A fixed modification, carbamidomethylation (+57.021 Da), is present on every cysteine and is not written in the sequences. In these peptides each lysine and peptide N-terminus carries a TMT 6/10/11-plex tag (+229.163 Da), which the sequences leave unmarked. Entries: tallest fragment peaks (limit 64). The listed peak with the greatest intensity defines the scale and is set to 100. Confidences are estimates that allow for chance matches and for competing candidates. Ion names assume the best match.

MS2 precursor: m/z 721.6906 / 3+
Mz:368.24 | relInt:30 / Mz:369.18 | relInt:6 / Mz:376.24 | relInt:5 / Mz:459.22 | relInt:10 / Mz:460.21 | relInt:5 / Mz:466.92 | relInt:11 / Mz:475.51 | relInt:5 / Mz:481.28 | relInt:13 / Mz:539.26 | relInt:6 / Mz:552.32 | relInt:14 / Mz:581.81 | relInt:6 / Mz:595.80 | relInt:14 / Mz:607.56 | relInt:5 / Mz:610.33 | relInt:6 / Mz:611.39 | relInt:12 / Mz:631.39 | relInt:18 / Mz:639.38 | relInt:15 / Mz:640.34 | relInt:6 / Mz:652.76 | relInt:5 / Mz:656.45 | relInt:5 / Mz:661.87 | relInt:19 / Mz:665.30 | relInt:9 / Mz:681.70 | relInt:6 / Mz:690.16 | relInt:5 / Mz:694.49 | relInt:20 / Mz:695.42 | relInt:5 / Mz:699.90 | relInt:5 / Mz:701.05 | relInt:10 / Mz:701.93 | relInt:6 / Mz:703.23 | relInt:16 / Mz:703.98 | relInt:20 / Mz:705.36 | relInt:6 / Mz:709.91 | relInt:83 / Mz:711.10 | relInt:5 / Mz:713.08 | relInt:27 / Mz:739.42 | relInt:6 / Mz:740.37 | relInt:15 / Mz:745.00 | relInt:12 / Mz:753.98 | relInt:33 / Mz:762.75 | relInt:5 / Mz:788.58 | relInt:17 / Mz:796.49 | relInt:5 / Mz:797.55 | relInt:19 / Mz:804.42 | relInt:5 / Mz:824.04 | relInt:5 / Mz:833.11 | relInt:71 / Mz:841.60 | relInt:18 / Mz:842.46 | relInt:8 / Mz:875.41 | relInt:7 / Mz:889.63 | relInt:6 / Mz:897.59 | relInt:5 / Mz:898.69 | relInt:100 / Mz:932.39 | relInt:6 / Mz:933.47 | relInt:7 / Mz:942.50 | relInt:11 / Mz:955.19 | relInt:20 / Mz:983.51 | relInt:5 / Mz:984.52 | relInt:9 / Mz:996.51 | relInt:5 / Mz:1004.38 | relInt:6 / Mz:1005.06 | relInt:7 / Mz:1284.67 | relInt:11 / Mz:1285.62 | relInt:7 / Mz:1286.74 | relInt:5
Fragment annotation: 368.24 = y3 +IVH | 481.28 = y4 +I | 552.32 = y5 +A | 639.38 = y6 +S | 740.37 = y7 +T | 942.50 = y9 +TT | 753.98 = y14^2 | 804.42 = b5 | 875.41 = b6 +A | 932.39 = b7 +G | 466.92 = b7^2 | 611.39 = b9^2 +CE | 661.87 = b10^2 +T | 762.75 = b12^2 +TT | 898.69 = b15^2 +SAI | 955.19 = b16^2 +I | 1004.38 = b17^2 +V | 745.00 = y14-H2O^2 | 652.76 = b10-H2O^2 | 703.23 = b11-H2O^2 | 797.55 = b13-H2O^2 | 833.11 = b14-H2O^2 | 841.60 = y8 or b14^2 | 369.18 = y3 iso1
Sequences that fit:
* QIADM[Oxidation]AGCETTTSAIIVH (secure, 99%)
Modified residues: oxidation on M5
Elemental formula: C87[13C]4H152N23[15N]O32S2
Bonds covered: 13 of 17
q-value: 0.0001
Organism: Rattus norvegicus
Precursor neutral mass: 2162.050 Da

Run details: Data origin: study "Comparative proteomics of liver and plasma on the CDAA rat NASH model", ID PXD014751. Sample organism: Rattus norvegicus. The sample: strain: Han Wistar (RjHan:WI); time: 12 weeks on diet; diet: CDAA and CSAA animals mixed in one TMT plex. Digestion of the proteins employed trypsin. Instrument = Orbitrap Fusion Lumos; fragmentation = CID. Fragment tolerance: 0.5 m/z.